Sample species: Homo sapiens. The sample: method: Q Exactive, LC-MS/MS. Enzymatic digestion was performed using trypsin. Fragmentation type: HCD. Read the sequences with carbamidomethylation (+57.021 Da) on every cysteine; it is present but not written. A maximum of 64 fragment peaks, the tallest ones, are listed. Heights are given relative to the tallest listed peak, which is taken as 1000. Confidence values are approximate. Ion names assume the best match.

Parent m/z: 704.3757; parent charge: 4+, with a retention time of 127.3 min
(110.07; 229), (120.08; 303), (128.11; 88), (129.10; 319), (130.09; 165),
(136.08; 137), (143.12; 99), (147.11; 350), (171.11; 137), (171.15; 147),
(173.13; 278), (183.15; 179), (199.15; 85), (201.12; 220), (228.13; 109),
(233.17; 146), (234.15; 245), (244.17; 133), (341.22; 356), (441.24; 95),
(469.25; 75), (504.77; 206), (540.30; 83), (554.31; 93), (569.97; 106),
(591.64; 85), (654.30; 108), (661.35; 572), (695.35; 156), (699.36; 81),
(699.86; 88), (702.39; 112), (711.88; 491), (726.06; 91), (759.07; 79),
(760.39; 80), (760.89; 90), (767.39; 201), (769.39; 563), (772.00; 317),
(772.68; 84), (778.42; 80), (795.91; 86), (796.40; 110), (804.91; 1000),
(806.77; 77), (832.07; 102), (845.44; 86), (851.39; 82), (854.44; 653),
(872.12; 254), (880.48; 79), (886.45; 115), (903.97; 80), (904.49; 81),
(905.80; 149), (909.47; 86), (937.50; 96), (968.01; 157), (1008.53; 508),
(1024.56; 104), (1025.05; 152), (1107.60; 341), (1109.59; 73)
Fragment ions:
| m/z | ion |
|---|---|
| 147.11 | y1 +K |
| 661.35 | y12^2 |
| 441.24 | y12^3 |
| 711.88 | y13^2 +T |
| 769.39 | y14^2 +D |
| 804.91 | y15^2 +A |
| 854.44 | y16^2 +V |
| 569.97 | y16^3 |
| 903.97 | y17^2 +V |
| 968.01 | y19^2 +GA |
| 1024.56 | y20^2 +I |
| 872.12 | y25^3 |
| 905.80 | y26^3 +T |
| 201.12 | b2 +VT |
| 654.30 | b6 |
| 767.39 | b7 +I |
| 880.48 | b8 +I |
| 937.50 | b9 +G |
| 469.25 | b9^2 |
| 1008.53 | b10 +A |
| 504.77 | b10^2 |
| 1107.60 | b11 +V |
| 554.31 | b11^2 |
| 129.10 | y1-H2O |
| 130.09 | y1-NH3 |
| 760.39 | y14-H2O^2 |
| 760.89 | y14-NH3^2 |
| 796.40 | y15-NH3^2 |
| 845.44 | y16-H2O^2 |
| 173.13 | a2 |
| 143.12 | internal-IG-CO |
| 171.11 | internal-IG |
| 171.15 | internal-VV-CO |
| 199.15 | internal-VV |
| 228.13 | internal-GAV |
| 341.22 | internal-IGAV |
| 110.07 | immonium H |
Best candidate: VTCVGHIIGAVVADTPEHTQRAAQGVK, probability 0.99
Modifications: only the fixed ones; Chemical formula: C120H200N38O38S; Error: +4.6 ppm; Matched intensity: 72%; From protein: Xanthine dehydrogenase/oxidase (XDH, P47989); Organism: Homo sapiens; Residues the ladder does not order: C3-H6, P16-V26